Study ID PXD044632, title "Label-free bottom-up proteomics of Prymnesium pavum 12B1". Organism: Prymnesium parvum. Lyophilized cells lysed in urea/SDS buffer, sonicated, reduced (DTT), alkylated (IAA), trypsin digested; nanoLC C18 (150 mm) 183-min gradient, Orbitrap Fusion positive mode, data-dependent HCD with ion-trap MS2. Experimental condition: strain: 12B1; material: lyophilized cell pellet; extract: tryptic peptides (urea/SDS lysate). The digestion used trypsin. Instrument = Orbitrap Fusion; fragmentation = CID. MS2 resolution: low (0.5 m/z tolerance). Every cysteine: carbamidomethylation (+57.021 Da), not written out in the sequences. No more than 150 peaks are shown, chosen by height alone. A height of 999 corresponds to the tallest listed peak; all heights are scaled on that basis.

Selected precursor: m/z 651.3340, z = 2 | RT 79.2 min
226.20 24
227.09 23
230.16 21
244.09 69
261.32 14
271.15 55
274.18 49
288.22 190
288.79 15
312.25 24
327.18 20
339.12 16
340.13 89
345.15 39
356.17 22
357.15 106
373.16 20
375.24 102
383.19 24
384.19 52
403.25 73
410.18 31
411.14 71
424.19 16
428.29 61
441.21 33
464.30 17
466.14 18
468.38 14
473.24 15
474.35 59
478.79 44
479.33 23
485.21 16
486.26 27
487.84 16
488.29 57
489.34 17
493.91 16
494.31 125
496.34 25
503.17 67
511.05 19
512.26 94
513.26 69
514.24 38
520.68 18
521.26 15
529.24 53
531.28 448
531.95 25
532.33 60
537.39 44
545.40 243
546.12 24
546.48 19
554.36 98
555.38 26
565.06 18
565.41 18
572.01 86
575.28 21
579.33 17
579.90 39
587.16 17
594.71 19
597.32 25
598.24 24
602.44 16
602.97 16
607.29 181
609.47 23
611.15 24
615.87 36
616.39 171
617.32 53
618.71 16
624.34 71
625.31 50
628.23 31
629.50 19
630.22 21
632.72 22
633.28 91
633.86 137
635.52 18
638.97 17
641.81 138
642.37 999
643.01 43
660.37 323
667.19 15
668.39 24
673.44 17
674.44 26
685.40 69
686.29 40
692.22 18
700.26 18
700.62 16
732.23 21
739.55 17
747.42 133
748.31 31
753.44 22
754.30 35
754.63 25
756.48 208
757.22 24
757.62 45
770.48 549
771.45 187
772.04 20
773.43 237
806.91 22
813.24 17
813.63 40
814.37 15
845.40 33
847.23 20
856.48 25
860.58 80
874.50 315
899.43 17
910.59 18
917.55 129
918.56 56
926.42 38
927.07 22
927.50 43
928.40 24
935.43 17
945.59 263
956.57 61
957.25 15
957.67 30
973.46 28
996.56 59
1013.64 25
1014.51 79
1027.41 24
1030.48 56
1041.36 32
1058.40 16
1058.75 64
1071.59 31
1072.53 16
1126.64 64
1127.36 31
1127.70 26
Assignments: 288.22 -> y2+, 403.25 -> y3+, 531.28 -> y4+, 660.37 -> y5+, 773.43 -> y6+, 874.50 -> y7+, 945.59 -> y8+, 244.09 -> b2+, 357.15 -> b3+, 428.29 -> b4+, 529.24 -> b5+, 771.45 -> b7+, 1014.51 -> b9+, 271.15 -> y2-NH3+, 756.48 -> y6-NH3+, 856.48 -> y7-H2O+, 927.50 -> y8-H2O+, 226.20 -> b2-H2O+, 340.13 -> b3-NH3+, 410.18 -> b4-H2O+, 411.14 -> b4-NH3+, 512.26 -> b5-NH3+, 624.34 -> b6-H2O+, 753.44 -> b7-H2O+, 996.56 -> b9-H2O+
ID: QDIATLEQDIR 0.99
Precursor error: -6.8 ppm
Cleavages seen: 8 of 10
Organism: Prymnesium parvum
Observed mass: 1300.653 Da